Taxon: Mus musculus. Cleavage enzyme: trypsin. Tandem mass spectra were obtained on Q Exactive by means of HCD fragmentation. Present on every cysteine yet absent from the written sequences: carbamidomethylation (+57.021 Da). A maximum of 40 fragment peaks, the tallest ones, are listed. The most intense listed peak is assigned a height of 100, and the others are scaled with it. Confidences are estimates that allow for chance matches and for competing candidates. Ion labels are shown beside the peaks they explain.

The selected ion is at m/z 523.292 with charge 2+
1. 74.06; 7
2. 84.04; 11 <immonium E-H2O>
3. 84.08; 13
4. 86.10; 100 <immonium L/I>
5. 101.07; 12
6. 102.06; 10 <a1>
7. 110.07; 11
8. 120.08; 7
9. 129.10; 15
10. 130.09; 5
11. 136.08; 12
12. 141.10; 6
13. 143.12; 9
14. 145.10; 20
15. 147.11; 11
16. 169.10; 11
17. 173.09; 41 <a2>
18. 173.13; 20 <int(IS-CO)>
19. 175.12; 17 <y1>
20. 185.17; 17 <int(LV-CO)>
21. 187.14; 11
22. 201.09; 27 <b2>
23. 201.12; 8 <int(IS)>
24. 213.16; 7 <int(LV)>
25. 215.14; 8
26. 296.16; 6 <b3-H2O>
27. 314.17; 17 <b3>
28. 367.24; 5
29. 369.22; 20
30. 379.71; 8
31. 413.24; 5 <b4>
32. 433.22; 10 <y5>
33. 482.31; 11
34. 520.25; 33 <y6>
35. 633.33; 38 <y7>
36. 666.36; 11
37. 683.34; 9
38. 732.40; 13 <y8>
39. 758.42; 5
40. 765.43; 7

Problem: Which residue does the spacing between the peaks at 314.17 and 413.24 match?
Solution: Gap: 99.07 | Match: valine (V) | Residue mass: 99.07

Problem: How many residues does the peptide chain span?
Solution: 11 residues in total.

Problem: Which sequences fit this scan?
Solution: EALVISGSGGR
Est. probability: 99%

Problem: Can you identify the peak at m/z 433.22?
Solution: You are looking at y5 at m/z 433.22, which corresponds to the last 5 residues (GSGGR), charge 1+.

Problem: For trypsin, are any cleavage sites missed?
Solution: No missed sites.